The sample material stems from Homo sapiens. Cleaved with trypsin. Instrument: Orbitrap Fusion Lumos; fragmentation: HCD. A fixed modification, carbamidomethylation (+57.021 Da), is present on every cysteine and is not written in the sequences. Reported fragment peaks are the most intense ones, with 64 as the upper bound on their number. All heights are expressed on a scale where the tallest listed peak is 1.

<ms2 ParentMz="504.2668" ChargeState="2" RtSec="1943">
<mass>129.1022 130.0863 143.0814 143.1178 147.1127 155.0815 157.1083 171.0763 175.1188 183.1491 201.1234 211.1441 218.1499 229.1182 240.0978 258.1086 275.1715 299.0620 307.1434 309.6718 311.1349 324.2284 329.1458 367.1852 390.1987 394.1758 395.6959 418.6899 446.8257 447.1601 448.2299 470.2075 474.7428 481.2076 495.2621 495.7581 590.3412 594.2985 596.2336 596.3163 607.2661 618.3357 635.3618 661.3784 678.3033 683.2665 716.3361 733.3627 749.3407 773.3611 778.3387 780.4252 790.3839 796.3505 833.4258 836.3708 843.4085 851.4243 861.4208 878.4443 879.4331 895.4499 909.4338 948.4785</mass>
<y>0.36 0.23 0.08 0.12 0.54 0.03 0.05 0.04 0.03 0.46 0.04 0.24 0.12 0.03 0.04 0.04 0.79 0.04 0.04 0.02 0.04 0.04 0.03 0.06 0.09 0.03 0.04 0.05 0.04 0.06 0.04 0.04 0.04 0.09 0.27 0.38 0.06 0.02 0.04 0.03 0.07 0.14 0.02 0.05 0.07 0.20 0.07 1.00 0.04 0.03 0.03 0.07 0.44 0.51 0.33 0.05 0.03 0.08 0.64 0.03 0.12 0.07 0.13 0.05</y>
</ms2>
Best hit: RGFSGLDGAK (99%)
PTMs: none
Chemical formula: C43H70N14O14
Monoisotopic mass: 1006.5196 Da
Explained intensity: 64%
Cleavages seen: 6 of 9
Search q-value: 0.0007
Neutral mass: 1006.519 Da
Cleavage: one end was not made by the enzyme
Residues the ladder does not order: G2-S4, G5-L6
Peak annotations:
* 147.11 = y1
* 218.15 = y2
* 275.17 = y3
* 390.20 = y4
* 851.42 = y9
* 448.23 = b4
* 618.34 = b6
* 309.67 = b6^2+
* 733.36 = b7
* 367.19 = b7^2+
* 790.38 = b8
* 395.70 = b8^2+
* 861.42 = b9
* 129.10 = y1-H2O
* 130.09 = y1-NH3
* 201.12 = y2-NH3
* 716.34 = b7-NH3
* 773.36 = b8-NH3
* 843.41 = b9-H2O
* 590.34 = a6
* 833.43 = a9
* 495.26 = precursor-H2O^2+
* 495.76 = precursor-NH3^2+
* 229.12 = LD internal